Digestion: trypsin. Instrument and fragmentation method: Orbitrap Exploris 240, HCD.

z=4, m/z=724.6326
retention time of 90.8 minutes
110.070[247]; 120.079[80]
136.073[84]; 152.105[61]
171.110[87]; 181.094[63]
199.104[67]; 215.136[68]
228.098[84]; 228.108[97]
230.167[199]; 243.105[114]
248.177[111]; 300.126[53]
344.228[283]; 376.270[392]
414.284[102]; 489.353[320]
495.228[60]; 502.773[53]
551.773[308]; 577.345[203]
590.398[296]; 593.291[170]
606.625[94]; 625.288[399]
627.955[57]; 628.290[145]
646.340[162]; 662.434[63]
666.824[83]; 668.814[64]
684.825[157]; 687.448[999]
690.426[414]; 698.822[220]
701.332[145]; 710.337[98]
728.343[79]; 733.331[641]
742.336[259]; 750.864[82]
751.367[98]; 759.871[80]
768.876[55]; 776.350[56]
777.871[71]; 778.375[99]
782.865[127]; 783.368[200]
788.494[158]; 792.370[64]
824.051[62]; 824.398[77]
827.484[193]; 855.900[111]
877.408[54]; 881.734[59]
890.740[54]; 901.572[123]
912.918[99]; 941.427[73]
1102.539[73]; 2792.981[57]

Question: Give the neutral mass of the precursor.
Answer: Taking the proton mass 1.00728 off the m/z and then multiplying by 4 gives 2894.501 Da.

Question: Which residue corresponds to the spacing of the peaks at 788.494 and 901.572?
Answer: Gap of 113.078 observed, consistent with residue mass 113.084 for leucine or isoleucine (L/I).

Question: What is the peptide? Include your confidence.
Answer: (+229.16)-AIYIHC(+57.02)DM(+15.99)FSVQNGLLTPTLK(+229.16) (0.99)

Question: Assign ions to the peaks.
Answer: 376.270 (y1 +K(+229.16)), 489.353 (y2 +L), 590.398 (y3 +T), 687.448 (y4 +P), 344.228 (y4^2), 788.494 (y5 +T), 901.572 (y6 +L), 414.284 (b2 +(+229.16)-AI), 577.345 (b3 +Y), 690.426 (b4 +I), 827.484 (b5 +H), 1102.539 (b7 +C(+57.02)D), 551.773 (b7^2), 625.288 (b8^2 +M(+15.99)), 698.822 (b9^2 +F), 742.336 (b10^2 +S), 855.900 (b12^2 +VQ), 912.918 (b13^2 +N), 941.427 (b14^2 +G), 733.331 (b10-18^2), 782.865 (b11-18^2), 662.434 (a4), 171.110 (GL internal), 181.094 (TP-18 internal), 199.104 (TP internal), 215.136 (LT internal), 243.105 (QN internal), 300.126 (QNG internal), 110.070 (immonium H), 120.079 (immonium F), 136.073 (immonium Y), 230.167 (tag ion), 783.368 (b11-18^2 isotope)